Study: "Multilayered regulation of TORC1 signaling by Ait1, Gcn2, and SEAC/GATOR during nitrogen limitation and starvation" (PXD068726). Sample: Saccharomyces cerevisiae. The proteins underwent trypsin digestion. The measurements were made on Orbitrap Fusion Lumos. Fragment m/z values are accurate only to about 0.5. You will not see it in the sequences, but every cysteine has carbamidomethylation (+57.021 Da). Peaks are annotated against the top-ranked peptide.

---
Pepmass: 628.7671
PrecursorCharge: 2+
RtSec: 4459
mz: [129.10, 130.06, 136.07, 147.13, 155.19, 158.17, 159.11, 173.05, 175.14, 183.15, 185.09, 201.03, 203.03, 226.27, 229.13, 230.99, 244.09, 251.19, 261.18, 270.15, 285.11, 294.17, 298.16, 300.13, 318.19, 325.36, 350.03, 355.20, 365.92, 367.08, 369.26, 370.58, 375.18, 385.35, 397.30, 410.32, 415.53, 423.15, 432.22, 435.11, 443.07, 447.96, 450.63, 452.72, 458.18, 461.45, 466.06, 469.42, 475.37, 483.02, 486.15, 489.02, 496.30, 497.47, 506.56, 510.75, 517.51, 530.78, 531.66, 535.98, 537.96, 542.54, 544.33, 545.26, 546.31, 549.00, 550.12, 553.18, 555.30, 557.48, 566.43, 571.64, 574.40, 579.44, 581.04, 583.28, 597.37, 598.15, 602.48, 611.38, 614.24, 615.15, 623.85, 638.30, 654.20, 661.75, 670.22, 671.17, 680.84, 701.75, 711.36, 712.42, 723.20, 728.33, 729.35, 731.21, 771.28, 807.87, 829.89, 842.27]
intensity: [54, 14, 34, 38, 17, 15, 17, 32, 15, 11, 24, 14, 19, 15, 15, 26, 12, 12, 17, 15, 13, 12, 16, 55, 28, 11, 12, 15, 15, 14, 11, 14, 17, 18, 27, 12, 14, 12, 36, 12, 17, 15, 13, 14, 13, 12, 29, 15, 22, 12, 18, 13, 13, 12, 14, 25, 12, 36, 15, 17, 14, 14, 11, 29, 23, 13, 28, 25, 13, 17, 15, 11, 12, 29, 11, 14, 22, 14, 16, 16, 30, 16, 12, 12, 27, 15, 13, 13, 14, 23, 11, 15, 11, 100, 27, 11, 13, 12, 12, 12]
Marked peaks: y1-H2O at 129.10, y1 at 147.13, a2 at 203.03, b2 at 230.99, y2-NH3 at 244.09, y2 at 261.18, b3-H2O at 300.13, b3 at 318.19, y3 at 375.18, y4 at 432.22, b5 or y5 at 545.26, b6-H3PO4 or y6-H3PO4 at 614.24, y7-H3PO4 at 728.33, y7-H3PO4 iso1 at 729.35
Proposed sequence: DDSINS[+79.9663]LGNNK (highly likely, 95%); alternatively DDS[+79.9663]INSLGNNK (less likely, 5%)
Localization is not certain.
Chemical formula: C46H78N15O24P | Error: +9.1 ppm | Explained intensity: 26% | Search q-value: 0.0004 | Species: Saccharomyces cerevisiae | Measured neutral mass: 1255.520 Da